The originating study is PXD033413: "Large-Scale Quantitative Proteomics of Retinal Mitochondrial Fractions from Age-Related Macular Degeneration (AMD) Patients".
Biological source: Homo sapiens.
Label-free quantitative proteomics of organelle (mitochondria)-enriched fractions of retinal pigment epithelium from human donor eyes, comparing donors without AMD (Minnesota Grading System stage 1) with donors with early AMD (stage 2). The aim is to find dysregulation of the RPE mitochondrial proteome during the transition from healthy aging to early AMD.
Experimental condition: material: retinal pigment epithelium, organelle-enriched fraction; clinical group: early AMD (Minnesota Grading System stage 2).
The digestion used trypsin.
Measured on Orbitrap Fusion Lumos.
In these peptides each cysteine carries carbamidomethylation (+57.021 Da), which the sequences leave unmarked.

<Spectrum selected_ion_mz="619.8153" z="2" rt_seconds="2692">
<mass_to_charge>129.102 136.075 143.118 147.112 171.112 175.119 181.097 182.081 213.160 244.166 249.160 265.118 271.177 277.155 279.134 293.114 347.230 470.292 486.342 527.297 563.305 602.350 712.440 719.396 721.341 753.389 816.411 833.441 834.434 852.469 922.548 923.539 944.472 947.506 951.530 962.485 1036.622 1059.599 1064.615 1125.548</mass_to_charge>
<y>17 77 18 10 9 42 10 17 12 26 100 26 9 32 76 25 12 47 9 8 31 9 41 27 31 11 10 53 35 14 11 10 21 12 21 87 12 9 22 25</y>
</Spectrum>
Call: LYENGVTDSLK
Conf.: 0.99
Elemental formula: C54H87N13O20 | Calculated mass: 1237.6190 Da | Error: -2.4 ppm | Protein match: Cytochrome P450 20A1 (CYP20A1, Q6UW02) | Position in protein: 126-136 | Order not fixed by the main ion series: G5-V6, T7-D8, S9-L10
Identified fragments:
129.102,y1-H2O
136.075,imm. Y
147.112,y1
249.160,a2
265.118,internal-YE-CO
277.155,b2
293.114,internal-YE
347.230,y3
563.305,y5
719.396,y7
816.411,y8-NH3
833.441,y8
944.472,y9-H2O
962.485,y9
1125.548,y10
Probable co-eluting peptide: GLEARPEVVLR (2+), giving b2 171.112, y1 175.119, y4 486.342, b5 527.297, y6 712.440, b7 753.389, b9 951.530, b10 1064.615